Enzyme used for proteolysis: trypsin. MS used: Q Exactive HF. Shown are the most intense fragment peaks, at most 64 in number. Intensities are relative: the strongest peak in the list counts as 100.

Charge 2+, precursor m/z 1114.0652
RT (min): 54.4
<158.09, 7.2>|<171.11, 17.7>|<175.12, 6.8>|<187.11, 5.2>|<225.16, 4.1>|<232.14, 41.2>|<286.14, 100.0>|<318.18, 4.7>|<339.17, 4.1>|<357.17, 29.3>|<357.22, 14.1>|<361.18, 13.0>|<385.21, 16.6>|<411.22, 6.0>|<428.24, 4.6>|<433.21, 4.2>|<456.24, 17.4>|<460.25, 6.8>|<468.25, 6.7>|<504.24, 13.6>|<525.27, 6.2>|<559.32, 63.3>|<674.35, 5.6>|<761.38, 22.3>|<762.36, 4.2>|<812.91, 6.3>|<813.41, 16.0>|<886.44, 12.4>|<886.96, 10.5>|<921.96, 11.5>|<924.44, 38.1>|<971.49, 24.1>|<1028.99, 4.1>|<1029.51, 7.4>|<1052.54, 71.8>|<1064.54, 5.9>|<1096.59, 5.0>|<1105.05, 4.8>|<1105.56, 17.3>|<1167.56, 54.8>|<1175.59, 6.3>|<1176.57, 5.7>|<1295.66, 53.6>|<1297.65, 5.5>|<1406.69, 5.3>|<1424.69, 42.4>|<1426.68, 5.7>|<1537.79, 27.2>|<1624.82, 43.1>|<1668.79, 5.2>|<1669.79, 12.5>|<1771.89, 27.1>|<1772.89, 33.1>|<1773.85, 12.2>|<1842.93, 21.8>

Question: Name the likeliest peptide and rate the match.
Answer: VADVAFSLEKDKYSDVIDGR
Conf.: 0.99
Alternative assignments: none

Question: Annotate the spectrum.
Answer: 158.09 -> y1-NH3+, 171.11 -> b2+, 175.12 -> y1+, 232.14 -> y2+, 286.14 -> b3+, 318.18 -> int(VAF), 357.22 -> a4+, 385.21 -> b4+, 433.21 -> int(DVAF), 456.24 -> b5+, 460.25 -> y4+, 559.32 -> y5+, 674.35 -> y6+, 761.38 -> y7+, 812.91 -> y14++, 886.44 -> y15++, 921.96 -> y16++, 924.44 -> y8+, 971.49 -> y17++, 1052.54 -> y9+, 1064.54 -> y19++, 1105.05 -> precursor-H2O++, 1105.56 -> precursor-NH3++, 1167.56 -> y10+, 1175.59 -> b11+, 1295.66 -> y11+, 1406.69 -> y12-H2O+, 1424.69 -> y12+, 1537.79 -> y13+, 1624.82 -> y14+, 1668.79 -> b15+, 1771.89 -> y15+, 1772.89 -> y15+ isotope, 1842.93 -> y16+

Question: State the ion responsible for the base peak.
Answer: The m/z 286.14 peak is b3+, meaning the first 3 residues (VAD), charge 1+.

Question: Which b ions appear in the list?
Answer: b2, b3, b4, b5, b11 and b15.